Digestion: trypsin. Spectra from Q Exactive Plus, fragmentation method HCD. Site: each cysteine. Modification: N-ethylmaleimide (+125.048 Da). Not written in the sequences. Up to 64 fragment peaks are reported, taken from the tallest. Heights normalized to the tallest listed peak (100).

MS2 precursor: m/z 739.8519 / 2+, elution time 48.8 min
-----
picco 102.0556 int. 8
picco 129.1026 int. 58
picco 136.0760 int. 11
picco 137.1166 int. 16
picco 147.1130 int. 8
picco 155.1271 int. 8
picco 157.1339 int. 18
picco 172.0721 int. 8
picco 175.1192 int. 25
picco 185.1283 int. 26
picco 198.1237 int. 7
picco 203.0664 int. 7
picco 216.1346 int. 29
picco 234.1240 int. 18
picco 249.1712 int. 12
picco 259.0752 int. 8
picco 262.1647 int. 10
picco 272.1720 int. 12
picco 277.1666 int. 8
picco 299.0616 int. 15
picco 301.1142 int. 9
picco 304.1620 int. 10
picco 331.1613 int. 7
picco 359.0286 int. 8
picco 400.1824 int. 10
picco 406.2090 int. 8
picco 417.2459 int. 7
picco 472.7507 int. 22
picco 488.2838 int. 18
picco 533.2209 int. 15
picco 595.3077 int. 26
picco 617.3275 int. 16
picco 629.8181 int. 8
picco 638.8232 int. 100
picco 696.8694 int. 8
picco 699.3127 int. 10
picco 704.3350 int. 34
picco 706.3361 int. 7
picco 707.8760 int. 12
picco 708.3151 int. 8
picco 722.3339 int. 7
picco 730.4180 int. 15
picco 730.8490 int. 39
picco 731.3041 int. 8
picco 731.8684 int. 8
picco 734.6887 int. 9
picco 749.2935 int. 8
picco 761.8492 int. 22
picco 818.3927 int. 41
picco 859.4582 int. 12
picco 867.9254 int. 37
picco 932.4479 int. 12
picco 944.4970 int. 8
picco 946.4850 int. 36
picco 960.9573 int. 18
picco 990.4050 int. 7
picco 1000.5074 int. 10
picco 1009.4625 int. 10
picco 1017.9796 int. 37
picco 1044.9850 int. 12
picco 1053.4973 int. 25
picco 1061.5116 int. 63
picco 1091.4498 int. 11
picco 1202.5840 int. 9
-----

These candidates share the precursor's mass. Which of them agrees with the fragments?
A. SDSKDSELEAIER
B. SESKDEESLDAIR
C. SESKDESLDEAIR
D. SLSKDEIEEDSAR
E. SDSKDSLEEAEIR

A

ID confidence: 99%
Peak labels:
102.0556  imm. E
175.1192  y1
203.0664  b2
304.1620  y2
331.1613  int DSK
400.1824  b4-H2O
417.2459  y3
488.2838  y4
533.2209  b5
595.3077  y10^2+
617.3275  y5
629.8181  y11-H2O^2+
638.8232  y11^2+
730.8490  parent-H2O^2+
749.2935  b7
859.4582  y7
946.4850  y8
1061.5116  y9